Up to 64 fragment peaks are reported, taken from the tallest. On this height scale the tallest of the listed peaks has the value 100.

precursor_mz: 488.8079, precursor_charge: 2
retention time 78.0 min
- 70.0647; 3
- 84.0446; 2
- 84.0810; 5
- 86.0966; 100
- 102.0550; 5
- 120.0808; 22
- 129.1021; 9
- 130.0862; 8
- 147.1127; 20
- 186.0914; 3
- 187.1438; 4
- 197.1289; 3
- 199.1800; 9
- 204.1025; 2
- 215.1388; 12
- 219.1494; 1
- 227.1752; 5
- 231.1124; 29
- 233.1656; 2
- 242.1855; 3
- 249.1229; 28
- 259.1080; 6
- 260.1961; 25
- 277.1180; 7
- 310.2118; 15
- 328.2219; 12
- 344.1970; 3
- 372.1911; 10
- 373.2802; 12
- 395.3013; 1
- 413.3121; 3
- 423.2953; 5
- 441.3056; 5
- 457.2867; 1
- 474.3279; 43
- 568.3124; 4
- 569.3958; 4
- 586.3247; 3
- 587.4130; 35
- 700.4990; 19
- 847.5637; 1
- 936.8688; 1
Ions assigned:
immonium E-H2O 84.0446
immonium K-NH3 84.0810
immonium L/I 86.0966
a1 102.0550
immonium F 120.0808
y1-H2O 129.1021
y1-NH3 130.0862
y1 147.1127
LT-CO internal 187.1438
LT-H2O internal 197.1289
LL-CO internal 199.1800
LT internal 215.1388
LL internal 227.1752
y2-H2O 242.1855
a2 249.1229
b2-H2O 259.1080
y2 260.1961
b2 277.1180
LLT-H2O internal 310.2118
LLT internal 328.2219
b3-H2O 372.1911
y3 373.2802
LLTL internal 441.3056
y4 474.3279
y5-H2O 569.3958
b5-H2O 586.3247
y5 587.4130
y6 700.4990
y7 847.5637
Leading candidate: EFLLTLLK
How sure: almost certain
Elemental formula: C48H81N9O12 | Mass error: +0.8 ppm | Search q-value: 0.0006 | Taxon: Sordaria macrospora | Measured neutral mass: 975.601 Da | Specificity: one end was not made by the enzyme | Stretches of unproven order: none

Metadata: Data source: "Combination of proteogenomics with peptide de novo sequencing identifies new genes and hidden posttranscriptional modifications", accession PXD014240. Sample from Sordaria macrospora. Conditions of this sample: strain: R19027 (wild type); genotype: wild type; genome: PRJNA391581; material: mycelium; time: 7 days; medium: BMM liquid medium; method: trypsin digestion, pH 8. The protease here was trypsin.